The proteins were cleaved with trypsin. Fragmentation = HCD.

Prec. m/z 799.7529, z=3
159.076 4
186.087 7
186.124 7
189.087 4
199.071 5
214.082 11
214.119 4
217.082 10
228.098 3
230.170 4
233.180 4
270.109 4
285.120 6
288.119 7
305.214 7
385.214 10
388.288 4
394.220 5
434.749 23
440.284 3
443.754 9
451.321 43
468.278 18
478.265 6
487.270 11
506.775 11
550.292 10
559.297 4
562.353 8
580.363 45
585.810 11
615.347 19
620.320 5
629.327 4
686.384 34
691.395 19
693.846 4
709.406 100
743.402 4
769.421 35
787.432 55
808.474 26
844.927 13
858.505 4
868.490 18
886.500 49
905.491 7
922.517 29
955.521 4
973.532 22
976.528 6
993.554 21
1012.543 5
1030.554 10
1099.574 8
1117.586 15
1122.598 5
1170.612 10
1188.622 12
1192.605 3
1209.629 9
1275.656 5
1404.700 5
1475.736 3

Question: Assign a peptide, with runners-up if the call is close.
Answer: (+304.21)-YFATVSGSASEANVEEK(+304.21)
Confidence in the match: 99%

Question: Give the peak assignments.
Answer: int(SA) 159.08; int(AN) 186.09; int(NV-28) 186.12; int(SE-28) 189.09; int(SE-18) 199.07; int(NV) 214.12; int(SE) 217.08; int(ASE-18) 270.11; int(ASE) 288.12; whole tag 305.21; a1 440.28; y1 451.32; b1 468.28; y2-18 562.35; y2 580.36; b2 615.35; b3 686.38; y3-18 691.40; y3 709.41; b4-18 769.42; b4 787.43; y4 808.47; a5 858.51; b5-18 868.49; b5 886.50; y5-17 905.49; y5 922.52; b6-18 955.52; b6 973.53; y6-17 976.53; y6 993.55; b7-18 1012.54; b7 1030.55; b8-18 1099.57; b8 1117.59; y7 1122.60; b9-18 1170.61; b9 1188.62; y8-17 1192.61; y8 1209.63; b10 1275.66; b11 1404.70; b12 1475.74

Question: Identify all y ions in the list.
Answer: y1, y2, y3, y4, y5, y6, y7 and y8.

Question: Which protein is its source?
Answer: Unconventional myosin-Va (Myo5a, Q99104), residues 179 to 195.